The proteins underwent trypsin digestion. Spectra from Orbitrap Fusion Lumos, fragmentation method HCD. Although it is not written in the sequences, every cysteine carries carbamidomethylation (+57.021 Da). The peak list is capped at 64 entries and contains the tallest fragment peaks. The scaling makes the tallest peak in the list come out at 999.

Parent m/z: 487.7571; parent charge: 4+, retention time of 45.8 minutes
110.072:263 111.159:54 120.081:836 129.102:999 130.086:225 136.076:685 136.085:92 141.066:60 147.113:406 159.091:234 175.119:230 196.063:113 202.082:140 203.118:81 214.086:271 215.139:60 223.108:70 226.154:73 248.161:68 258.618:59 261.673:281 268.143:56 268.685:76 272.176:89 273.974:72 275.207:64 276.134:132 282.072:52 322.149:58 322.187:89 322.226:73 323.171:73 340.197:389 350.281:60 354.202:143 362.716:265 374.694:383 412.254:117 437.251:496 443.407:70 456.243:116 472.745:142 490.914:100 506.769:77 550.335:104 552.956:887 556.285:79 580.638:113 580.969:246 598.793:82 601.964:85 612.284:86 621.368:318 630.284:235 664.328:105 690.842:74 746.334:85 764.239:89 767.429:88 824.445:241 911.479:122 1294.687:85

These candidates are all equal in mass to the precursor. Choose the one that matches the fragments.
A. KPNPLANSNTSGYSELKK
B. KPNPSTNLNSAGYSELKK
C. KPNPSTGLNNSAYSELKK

Candidate A, KPNPLANSNTSGYSELKK.

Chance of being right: 99%
Peak assignments:
| m/z | ion |
|---|---|
| 129.102 | y1-H2O |
| 130.086 | y1-NH3 |
| 136.076 | immonium Y |
| 147.113 | y1 |
| 226.154 | b2 |
| 275.207 | y2 |
| 322.187 | b3-H2O |
| 323.171 | b3-NH3 |
| 340.197 | b3 |
| 437.251 | b4 |
| 456.243 | y8++ |
| 506.769 | y9++ |
| 550.335 | b5 |
| 598.793 | y11-NH3++ |
| 621.368 | b6 |
| 664.328 | y12++ |
| 690.842 | y13-H2O++ |
| 767.429 | y6 |
| 824.445 | y7 |
| 911.479 | y8 |